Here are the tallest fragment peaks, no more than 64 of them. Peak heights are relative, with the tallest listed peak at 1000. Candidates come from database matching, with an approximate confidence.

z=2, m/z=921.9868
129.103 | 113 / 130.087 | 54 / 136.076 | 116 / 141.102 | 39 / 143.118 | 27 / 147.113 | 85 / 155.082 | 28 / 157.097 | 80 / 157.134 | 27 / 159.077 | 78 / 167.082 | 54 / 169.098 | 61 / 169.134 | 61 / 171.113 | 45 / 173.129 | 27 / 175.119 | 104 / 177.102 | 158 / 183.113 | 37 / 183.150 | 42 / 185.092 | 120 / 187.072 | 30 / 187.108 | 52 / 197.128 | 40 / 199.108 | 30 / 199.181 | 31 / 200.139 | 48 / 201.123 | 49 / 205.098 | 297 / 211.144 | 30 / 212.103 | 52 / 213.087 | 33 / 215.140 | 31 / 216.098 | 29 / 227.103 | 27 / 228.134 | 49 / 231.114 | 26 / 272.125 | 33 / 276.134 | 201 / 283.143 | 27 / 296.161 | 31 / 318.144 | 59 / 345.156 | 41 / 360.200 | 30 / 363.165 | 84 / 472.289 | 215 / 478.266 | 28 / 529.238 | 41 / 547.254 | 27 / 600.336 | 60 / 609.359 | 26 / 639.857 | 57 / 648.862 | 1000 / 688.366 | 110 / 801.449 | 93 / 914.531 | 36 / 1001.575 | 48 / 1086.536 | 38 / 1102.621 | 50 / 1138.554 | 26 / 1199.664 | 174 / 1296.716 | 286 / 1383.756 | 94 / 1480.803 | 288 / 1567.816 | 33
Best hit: GFASPSPPTSLLSEPLSR (prob. 0.99)
Modified residues: none
Calculated monoisotopic mass: 1841.9523 Da
Share of listed intensity explained: 76%
Cleavages seen: 12 of 17
Source protein: Poly(A) RNA polymerase gld-2 (gld-2, O17087)
Position in protein: 528-545
Species: Caenorhabditis elegans
Observed mass: 1841.959 Da
Residues whose order the peaks leave open: G1-F2, T9-S10, S13-E14, P15-S17
Interpreted peaks:
mz,ion
157.097,int(SP-CO)
159.077,int(AS)
167.082,int(SP-H2O)
171.113,int(PT-CO)
173.129,int(SL-CO)
175.119,y1
177.102,a2
183.113,int(SL-H2O)
183.150,int(PL-CO)
185.092,int(SP)
199.108,int(PT)
201.123,int(SL)
205.098,b2
211.144,int(PL)
227.103,int(EP)
272.125,int(SPS)
276.134,b3
296.161,int(PPT)
345.156,b4-H2O
363.165,b4
472.289,y4
529.238,b6-H2O
547.254,b6
600.336,y11++
609.359,int(PPTSLL)
639.857,y12-H2O++
648.862,y12++
688.366,y6
801.449,y7
914.531,y8
1102.621,y10
1199.664,y11
1296.716,y12
1383.756,y13
1480.803,y14

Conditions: The study covers Caenorhabditis elegans and Homo sapiens. Digestion protease: trypsin. These are HCD spectra acquired on Q Exactive HF.